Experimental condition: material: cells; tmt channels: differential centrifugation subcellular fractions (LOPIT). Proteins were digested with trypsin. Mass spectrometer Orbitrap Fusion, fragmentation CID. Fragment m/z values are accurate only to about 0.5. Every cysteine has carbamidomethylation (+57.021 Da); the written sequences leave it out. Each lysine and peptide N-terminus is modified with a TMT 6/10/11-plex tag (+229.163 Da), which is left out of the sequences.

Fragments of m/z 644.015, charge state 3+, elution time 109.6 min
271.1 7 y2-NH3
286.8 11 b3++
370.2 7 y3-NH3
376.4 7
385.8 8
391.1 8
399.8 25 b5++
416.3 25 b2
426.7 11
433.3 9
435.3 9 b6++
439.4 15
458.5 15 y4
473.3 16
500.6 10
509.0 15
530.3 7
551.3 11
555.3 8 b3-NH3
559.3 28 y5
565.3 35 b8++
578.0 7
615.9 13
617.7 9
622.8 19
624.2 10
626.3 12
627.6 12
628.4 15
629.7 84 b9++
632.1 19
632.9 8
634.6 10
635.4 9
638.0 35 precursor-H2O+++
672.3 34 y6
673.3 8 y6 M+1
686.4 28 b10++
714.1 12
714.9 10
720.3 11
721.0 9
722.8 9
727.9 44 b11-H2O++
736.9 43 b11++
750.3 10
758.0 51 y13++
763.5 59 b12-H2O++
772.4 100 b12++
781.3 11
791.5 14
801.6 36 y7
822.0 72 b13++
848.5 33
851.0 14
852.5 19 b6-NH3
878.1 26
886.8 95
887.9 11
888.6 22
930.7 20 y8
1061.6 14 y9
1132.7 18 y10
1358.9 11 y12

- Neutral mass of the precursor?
  Applying (m/z − 1.00728) × 3 yields 1929.023 Da.

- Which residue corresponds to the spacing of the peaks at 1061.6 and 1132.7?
  A gap of 71.1 fits alanine (A), residue mass 71.0.

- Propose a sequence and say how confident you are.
  ADRPEAMEELTAVLR, 0.99

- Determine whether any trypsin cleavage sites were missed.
  No, none.

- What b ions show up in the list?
  b2, b3, b5, b6, b8, b9, b10, b11, b12 and b13.

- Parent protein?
  Uncharacterized protein (PAPYR_3739, A0ABQ8URN8), residues 1016 to 1030.

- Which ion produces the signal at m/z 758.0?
  m/z 758.0: y13++, the last 13 residues (RPEAMEELTAVLR), charge 2+.